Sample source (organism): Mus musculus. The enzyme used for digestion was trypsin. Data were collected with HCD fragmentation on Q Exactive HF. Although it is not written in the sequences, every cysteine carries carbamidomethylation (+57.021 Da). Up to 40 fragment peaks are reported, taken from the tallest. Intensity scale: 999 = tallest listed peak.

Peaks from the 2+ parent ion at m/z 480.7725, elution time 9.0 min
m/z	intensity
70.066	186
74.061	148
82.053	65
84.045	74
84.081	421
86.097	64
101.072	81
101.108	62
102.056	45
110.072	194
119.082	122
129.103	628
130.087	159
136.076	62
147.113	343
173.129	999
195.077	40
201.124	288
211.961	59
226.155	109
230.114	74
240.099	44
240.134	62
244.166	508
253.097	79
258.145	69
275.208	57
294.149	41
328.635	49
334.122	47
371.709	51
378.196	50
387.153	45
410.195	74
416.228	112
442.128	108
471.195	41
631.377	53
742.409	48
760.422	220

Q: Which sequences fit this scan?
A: TVEQEVKK
Posterior probability: 99%
Alternatives: nothing close

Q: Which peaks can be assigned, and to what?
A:
y1	147.113
y2	275.208
y5	631.377
y6	760.422
b2	201.124
y1-H2O	129.103
y1-NH3	130.087
y6-H2O	742.409
y6-H2O^2	371.709
a1	74.061
a2	173.129
int. EQE	387.153
immonium E-H2O	84.045
immonium K-NH3	84.081
immonium Q	101.072
immonium K	101.108
immonium E	102.056

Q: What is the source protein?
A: Triadin (Trdn, E9Q9K5), residues 446 to 453.

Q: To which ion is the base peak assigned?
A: m/z: 173.129 | Ion: a2 | Description: the first 2 residues (TV), charge 1+, minus CO

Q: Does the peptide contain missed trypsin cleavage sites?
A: The count is 1, after K7.